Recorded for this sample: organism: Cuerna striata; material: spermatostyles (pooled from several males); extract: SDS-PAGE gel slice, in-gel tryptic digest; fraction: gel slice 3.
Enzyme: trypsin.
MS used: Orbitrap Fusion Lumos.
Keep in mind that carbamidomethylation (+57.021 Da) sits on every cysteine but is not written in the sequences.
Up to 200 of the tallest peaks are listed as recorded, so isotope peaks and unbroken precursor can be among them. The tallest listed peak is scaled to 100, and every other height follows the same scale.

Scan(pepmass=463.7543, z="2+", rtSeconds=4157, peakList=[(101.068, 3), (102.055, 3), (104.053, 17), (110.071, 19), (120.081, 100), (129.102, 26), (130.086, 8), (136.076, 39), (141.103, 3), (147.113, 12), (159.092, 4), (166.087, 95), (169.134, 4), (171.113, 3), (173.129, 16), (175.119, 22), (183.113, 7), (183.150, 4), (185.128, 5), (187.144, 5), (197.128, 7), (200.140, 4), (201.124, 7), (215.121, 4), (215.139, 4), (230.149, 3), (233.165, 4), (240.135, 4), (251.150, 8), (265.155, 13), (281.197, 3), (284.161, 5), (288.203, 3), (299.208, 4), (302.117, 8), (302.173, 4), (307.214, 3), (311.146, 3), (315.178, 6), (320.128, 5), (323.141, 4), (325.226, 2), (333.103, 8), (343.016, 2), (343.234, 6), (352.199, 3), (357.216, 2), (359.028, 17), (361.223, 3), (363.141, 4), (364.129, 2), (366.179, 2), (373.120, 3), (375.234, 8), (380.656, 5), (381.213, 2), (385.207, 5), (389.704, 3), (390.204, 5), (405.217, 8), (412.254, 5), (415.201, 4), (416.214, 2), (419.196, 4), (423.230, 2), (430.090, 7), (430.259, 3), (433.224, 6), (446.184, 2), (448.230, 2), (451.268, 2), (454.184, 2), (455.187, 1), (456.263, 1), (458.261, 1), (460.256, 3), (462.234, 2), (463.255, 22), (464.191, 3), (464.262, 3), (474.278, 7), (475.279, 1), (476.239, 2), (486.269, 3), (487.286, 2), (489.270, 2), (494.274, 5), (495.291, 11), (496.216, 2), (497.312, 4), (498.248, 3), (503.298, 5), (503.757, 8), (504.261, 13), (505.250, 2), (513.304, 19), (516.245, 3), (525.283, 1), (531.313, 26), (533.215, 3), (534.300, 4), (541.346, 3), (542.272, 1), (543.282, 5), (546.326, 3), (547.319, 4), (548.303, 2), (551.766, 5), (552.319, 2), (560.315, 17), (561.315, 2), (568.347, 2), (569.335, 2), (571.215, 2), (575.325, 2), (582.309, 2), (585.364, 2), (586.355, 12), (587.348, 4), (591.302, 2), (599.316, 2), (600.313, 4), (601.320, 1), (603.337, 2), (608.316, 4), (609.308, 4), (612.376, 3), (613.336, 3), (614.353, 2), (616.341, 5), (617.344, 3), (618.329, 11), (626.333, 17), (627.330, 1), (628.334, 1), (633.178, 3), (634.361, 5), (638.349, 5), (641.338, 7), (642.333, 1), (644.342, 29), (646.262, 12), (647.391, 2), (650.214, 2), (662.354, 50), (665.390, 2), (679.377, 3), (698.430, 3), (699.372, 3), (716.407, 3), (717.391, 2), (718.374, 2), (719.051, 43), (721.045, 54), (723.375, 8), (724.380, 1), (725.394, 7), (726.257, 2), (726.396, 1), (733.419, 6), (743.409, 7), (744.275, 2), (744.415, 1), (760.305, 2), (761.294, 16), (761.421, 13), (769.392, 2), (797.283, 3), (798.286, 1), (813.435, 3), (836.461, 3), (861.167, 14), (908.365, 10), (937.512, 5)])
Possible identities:
* KTLSTMVF 95%
Mods: none
Elemental formula: C42H71N9O12S
Calculated monoisotopic mass: 925.4943 Da
Cleavages seen: 5 of 7
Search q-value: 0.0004
Cleavage: one end was not made by the enzyme
Residues the ladder does not order: K1-T2, S4-T5
Ions assigned: imm. M 104.053; imm. F 120.081; y1 166.087; b2 230.149; y2 265.155; internal TLS-18 284.161; internal STM-18 302.117; internal TLS 302.173; internal STM 320.128; b3-18 325.226; b3 343.234; b7^2 381.213; b4-18 412.254; internal STMV 419.196; b5-18 513.304; b5 531.313; a6 634.361; b6-18 644.342; b6 662.354; b7-18 743.409; b7-18 M+1 744.415; b7 761.421